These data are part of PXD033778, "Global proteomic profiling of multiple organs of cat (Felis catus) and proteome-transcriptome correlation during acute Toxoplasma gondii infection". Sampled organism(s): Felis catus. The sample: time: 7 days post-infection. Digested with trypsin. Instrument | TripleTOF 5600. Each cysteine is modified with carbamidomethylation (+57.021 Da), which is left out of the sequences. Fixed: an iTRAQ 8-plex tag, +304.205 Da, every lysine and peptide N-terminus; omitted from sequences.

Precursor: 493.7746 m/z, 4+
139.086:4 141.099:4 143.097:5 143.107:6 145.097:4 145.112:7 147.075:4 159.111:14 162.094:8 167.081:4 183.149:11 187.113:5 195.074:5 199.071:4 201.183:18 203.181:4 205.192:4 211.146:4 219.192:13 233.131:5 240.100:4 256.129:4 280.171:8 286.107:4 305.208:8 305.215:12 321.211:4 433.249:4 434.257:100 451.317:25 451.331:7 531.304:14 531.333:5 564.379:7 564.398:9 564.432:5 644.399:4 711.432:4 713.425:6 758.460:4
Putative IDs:
1) EPISVSSEQM[+15.9949]LK, secure, 99%
Modifications: oxidation on M10
Chemical formula: C71[13C]14H146N20[15N]2O28S
Calculated monoisotopic mass: 1971.0808 Da
Backbone bonds with an ion: 6 of 11
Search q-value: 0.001
Source protein: Carbonic anhydrase (CA2, A0ABI7XXQ5)
Residues: 216-227
Observed mass: 1971.069 Da
Stretches of unproven order: S4-Q9
Ion assignments: 305.208: tag ion, 434.257: b1, 451.317: y1, 531.304: b2, 564.398: y2, 644.399: b3, 711.432: y3